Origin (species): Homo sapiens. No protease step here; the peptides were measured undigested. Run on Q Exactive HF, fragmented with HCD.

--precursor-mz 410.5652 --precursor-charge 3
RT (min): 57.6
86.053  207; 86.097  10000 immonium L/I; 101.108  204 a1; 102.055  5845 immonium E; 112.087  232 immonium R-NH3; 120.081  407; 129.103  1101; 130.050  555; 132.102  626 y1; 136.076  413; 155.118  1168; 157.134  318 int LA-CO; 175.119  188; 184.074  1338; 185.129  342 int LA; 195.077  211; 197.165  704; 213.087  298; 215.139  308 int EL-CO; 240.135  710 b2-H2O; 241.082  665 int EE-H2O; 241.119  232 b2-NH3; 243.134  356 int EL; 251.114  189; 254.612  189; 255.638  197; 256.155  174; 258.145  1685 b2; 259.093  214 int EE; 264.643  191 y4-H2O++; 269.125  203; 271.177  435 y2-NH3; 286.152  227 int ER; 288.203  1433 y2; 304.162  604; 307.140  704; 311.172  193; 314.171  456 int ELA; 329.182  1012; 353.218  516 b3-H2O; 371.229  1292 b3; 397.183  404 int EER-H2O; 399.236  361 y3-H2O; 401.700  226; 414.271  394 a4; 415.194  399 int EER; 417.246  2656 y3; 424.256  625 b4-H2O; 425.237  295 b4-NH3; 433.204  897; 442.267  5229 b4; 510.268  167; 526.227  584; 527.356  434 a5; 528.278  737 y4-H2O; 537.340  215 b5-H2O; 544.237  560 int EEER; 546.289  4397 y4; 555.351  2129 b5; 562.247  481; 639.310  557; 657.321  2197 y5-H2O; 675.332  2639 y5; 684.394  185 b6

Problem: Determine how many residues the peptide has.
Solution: Length: 10 residues.

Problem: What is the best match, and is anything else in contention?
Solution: KELALEEERL (firm, 99%)

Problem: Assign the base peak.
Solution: The peak at m/z 86.097 belongs to immonium L/I, i.e. the immonium ion of leucine or isoleucine.

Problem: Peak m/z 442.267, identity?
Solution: Peak m/z 442.267 -> b4: the first 4 residues (KELA), charge 1+.